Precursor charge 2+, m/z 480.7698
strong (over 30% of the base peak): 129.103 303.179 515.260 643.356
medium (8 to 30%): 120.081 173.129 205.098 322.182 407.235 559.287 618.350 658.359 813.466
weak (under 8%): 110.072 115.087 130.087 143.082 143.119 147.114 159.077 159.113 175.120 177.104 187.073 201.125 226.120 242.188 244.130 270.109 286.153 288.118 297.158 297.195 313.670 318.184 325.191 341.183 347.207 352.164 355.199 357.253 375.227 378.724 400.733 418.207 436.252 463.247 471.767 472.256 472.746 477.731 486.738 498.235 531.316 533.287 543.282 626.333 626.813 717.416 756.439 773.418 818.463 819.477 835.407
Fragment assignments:
- y1, 175.120
- y2, 303.179
- y3, 418.207
- y4, 515.260
- y5, 643.356
- y5^2, 322.182
- y6, 756.439
- y6^2, 378.724
- y7, 813.466
- y7^2, 407.235
- b2, 205.098
- b3, 318.184
- b6, 658.359
- y2-NH3, 286.153
- y4-NH3, 498.235
- y5-NH3, 626.333
- y5-NH3^2, 313.670
- a2, 177.104
- prec-H2O^2, 471.767
- prec-NH3^2, 472.256
- int. IK, 242.188
- int. KPD, 341.183
- F immonium, 120.081
Likeliest peptide: FGIKPDQR (near certain)
Formula: C43H69N13O12
Precursor error: +6.4 ppm
Intensity explained: 56%
Bonds covered: 7 of 7
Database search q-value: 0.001
Protein match: Glycoside hydrolase/deacetylase, beta/alpha-barrel (DEACI_0966, A0A8S0X0E3)
Observed mass: 959.525 Da
Order taken from the database: none
Probable co-eluting peptide: AATVSGVVEK, 2+, precursor 480.77. Ions: b2 143.082, y1 147.114, b3 244.130, y3 375.227, y5 531.316, y6 618.350, y7 717.416, y8 818.463

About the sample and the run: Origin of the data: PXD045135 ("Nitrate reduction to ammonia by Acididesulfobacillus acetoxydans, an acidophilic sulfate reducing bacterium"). Sampled organism(s): Acididesulfobacillus acetoxydans. Sample details: strain: DSM 29876; material: cells; medium: anoxic basal medium with glycerol and yeast extract; time: mid-exponential phase; treatment: nitrate as electron acceptor (20 mM nitrate). Enzyme: trypsin. MS2 spectra: HCD, acquired on Orbitrap Exploris 480.